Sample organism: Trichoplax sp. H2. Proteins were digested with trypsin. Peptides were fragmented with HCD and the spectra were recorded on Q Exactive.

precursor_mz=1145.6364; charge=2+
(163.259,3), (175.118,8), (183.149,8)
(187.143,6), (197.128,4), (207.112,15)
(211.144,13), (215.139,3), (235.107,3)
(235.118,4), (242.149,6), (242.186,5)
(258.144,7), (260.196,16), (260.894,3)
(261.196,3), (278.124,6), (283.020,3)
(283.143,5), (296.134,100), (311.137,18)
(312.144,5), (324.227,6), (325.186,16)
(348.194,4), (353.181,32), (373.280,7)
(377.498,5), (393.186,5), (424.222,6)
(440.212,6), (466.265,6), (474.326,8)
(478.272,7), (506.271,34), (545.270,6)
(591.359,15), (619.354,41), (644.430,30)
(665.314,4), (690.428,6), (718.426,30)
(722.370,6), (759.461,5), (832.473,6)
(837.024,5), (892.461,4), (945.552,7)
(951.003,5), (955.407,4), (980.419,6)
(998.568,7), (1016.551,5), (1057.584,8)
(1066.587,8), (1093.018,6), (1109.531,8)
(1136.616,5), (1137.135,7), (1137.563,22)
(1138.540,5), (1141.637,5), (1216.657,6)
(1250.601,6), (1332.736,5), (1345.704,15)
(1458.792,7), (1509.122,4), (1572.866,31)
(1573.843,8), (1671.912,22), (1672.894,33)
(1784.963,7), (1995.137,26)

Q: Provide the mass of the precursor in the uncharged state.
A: With 1.00728 as the proton mass, (m/z − 1.00728) × 2 = 2289.258 Da.

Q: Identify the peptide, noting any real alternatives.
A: TGHPLIVNLEEQLSDGLTLIK - 0.99

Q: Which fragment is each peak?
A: b3 (296.13); b6 (619.35); b5 (506.27); y14 (1572.87); y6 (644.43); b7 (718.43); y18 (1995.14); y15 (1671.91); y2 (260.20); y12 (1345.70); a6 (591.36); internal PL (211.14); y19^2 (1066.59); internal PL-CO (183.15); y4 (474.33); b10-NH3 (1057.58); precursor-NH3^2 (1137.14); b9 (945.55); y13 (1458.79); a5 (478.27); y3 (373.28); b8 (832.47); a7 (690.43); internal PLI (324.23); b3-H2O (278.12); y11 (1216.66); internal LT-CO (187.14); internal QL (242.15); y2-H2O (242.19); precursor-H2O^2 (1136.62); b4 (393.19); b18-NH3^2 (951.00); y7 (759.46); internal HP (235.12); internal LT-H2O (197.13); internal LT (215.14)

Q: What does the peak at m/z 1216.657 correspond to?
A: Peak m/z 1216.657 -> y11: the last 11 residues (EQLSDGLTLIK), charge 1+.

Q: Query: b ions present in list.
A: b3, b4, b5, b6, b7, b8 and b9.

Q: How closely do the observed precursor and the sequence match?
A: Calculation gives m/z 1145.6363, hence an error of +0.1 ppm.